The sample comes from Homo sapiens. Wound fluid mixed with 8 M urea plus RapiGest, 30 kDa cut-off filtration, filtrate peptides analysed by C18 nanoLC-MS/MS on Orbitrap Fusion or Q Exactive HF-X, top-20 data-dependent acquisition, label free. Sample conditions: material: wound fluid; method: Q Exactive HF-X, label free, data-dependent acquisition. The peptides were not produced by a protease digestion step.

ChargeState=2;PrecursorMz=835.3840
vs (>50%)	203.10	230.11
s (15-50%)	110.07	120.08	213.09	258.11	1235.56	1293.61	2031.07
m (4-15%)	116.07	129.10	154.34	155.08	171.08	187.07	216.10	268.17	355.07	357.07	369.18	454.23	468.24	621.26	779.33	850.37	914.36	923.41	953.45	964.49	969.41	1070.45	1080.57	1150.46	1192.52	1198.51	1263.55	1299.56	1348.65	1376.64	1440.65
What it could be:
#1 ADALTNAVAHVDDM[+15.9949]PN (confidence 0.99)
PTMs: oxidation on M14; Mass error: +7.2 ppm; Bond coverage: 8 of 15; From protein: Hemoglobin subunit alpha (HBA1, P69905); Position in protein: 64-79; Measured neutral mass: 1668.753 Da; Residues the ladder does not order: A1-D2, N6-V8, A9-H10, V11-D13, P15-N16
Marked peaks: 110.07 (H immonium) | 187.07 (b2) | 213.09 (y2-NH3) | 216.10 (internal-TN) | 230.11 (y2) | 258.11 (b3) | 454.23 (b5-H2O) | 779.33 (y7-CH4SO) | 850.37 (y8-CH4SO) | 914.36 (y8) | 964.49 (b10) | 1198.51 (y11) | 1235.56 (y12-CH4SO) | 1293.61 (b13) | 1299.56 (y12) | 1348.65 (y13-CH4SO) | 1376.64 (b14-CH4SO) | 1440.65 (b14)